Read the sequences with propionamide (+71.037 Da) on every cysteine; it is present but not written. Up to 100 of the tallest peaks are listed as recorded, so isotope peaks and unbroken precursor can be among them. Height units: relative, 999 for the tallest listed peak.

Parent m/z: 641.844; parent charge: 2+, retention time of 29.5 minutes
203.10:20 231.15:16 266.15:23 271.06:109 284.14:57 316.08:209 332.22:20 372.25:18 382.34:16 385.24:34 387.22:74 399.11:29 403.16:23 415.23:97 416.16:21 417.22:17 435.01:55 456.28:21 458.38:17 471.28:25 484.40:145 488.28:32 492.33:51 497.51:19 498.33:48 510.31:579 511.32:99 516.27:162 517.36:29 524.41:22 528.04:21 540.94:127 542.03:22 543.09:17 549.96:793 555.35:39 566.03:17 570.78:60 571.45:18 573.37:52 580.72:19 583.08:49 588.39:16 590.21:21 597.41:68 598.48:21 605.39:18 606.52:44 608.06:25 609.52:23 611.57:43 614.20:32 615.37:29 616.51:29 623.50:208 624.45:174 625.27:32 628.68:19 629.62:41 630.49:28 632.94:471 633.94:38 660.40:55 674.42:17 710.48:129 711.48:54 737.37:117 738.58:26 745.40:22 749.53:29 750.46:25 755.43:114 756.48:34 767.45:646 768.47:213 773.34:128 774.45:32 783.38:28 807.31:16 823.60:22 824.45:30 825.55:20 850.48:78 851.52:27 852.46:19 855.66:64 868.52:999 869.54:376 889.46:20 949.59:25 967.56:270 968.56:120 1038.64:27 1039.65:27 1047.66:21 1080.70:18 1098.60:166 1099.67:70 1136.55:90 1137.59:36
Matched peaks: 284.14 (y2); 510.31 (y4); 623.50 (y5); 710.48 (y6); 767.45 (y7); 868.52 (y8); 967.56 (y9); 484.40 (y9^2+); 1098.60 (y10); 549.96 (y10^2+); 316.08 (b3); 415.23 (b4); 516.27 (b5); 573.37 (b6); 660.40 (b7); 773.34 (b8); 1136.55 (b11); 266.15 (y2-18); 492.33 (y4-18); 850.48 (y8-18); 949.59 (y9-18); 540.94 (y10-18^2+); 498.33 (b5-18); 555.35 (b6-18); 755.43 (b8-18); 488.28 (a5); 632.94 (precursor-18^2+); 416.16 (b4 isotope); 511.32 (y4 isotope); 517.36 (b5 isotope); 711.48 (y6 isotope); 756.48 (b8-18 isotope); 768.47 (y7 isotope); 774.45 (b8 isotope); 869.54 (y8 isotope); 968.56 (y9 isotope); 1099.67 (y10 isotope); 1137.59 (b11 isotope)
Candidate peptides:
1. AIMVTGSLPEHK, probability 0.99
PTMs: none | Elemental formula: C56H95N15O17S | Share of listed intensity explained: 77% | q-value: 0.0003

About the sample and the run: The sample: run type: fraction series; organism: Methanosaeta and Candidatus Velamenicoccus archaeovorus (enrichment culture); material: cells; medium: methanogenic medium with limonene as carbon source; fraction: gel slice 10. enzyme=trypsin. Fragment spectra were generated by CID and measured on LTQ Orbitrap Velos. MS2 resolution: low (0.5 m/z tolerance).